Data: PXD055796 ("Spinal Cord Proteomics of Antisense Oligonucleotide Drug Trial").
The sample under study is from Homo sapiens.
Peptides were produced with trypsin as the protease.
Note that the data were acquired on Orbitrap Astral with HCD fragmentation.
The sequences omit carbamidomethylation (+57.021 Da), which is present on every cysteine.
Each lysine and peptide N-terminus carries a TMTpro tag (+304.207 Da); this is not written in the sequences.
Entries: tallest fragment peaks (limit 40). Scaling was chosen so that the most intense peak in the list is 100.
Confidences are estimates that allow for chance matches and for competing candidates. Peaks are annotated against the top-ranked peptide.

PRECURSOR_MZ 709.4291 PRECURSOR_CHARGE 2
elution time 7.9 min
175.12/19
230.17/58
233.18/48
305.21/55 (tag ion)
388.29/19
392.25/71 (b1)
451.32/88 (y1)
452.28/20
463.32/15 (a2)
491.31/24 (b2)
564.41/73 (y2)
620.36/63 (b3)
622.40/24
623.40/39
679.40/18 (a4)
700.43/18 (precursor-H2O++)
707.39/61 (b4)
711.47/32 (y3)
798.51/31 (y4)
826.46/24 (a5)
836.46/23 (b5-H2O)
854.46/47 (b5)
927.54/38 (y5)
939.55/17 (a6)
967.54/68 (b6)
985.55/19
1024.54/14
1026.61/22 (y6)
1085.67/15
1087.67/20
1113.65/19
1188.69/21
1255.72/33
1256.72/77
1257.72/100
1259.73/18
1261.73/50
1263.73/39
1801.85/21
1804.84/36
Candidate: SVESFLK
ID confidence: 0.99
Also possible: none found
Molecular formula: C53[13C]14H110N10[15N]4O18 | Calculated monoisotopic mass: 1416.8474 Da | Mass error: -2.6 ppm | Cleavages seen: 6 of 6 | Protein: Ras GTPase-activating protein 4B (RASA4B, C9J798) | Location: 351-357 | Residues whose order the peaks leave open: none